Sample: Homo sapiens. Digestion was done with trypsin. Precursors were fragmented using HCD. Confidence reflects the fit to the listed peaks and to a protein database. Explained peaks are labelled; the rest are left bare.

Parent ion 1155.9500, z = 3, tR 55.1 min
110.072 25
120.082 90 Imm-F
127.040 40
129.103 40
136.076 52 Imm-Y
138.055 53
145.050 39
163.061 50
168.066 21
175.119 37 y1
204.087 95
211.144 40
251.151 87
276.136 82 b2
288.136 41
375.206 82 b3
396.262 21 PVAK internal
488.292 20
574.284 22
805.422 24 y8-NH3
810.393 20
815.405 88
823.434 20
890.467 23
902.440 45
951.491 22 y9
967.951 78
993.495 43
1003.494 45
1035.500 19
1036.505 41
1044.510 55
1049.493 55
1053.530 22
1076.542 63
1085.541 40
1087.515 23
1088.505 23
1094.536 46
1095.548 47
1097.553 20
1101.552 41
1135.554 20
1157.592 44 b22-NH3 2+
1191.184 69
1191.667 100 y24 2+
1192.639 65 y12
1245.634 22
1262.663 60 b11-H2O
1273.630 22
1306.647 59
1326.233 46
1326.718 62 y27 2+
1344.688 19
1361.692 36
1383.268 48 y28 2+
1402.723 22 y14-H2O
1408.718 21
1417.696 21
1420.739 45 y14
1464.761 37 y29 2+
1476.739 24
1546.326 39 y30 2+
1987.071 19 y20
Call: FQVYYLGNVPVAKPVGVDVIN(+0.98)GALESVLSSSSR (confidence 85%)
Theoretical neutral mass: 3464.8191 Da; Precursor error: +2.6 ppm; Taxon: Homo sapiens